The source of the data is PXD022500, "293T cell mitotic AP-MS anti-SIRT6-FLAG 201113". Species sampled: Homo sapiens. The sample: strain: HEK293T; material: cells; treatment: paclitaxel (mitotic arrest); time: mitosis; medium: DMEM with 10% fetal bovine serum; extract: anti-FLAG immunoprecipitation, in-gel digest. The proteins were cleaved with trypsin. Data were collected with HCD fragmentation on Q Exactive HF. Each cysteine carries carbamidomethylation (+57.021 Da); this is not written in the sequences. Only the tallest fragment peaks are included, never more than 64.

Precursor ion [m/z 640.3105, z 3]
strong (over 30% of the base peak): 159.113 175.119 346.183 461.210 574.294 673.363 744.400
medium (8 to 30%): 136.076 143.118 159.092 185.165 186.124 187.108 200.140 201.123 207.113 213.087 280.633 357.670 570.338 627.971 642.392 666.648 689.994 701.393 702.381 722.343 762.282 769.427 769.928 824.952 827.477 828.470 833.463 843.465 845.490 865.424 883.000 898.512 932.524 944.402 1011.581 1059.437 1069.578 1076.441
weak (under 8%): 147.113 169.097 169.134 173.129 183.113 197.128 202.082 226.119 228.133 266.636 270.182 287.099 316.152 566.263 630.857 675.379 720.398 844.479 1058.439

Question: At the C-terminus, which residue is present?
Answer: Arginine (R)

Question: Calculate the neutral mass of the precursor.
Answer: 1917.910 Da, obtained as 3 × (m/z − 1.00728).

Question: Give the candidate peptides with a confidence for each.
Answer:
* SVGDNSSDLSNVAVIDGNR [99%]

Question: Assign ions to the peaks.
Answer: y1 175.119, y3 346.183, y4 461.210, y5 574.294, y6 673.363, y7 744.400, y8 843.465, b2 187.108, b11 1076.441, b2-H2O 169.097, b3-H2O 226.119, b10-H2O 944.402, b11-H2O 1058.439, a2 159.113, int LS-CO 173.129, int LS-H2O 183.113, int LS 201.123, int NS 202.082, int VAV 270.182, int GDN 287.099, int SDL 316.152

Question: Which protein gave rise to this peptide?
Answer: Elongator complex protein 1 (ELP1, O95163), residues 380 to 398.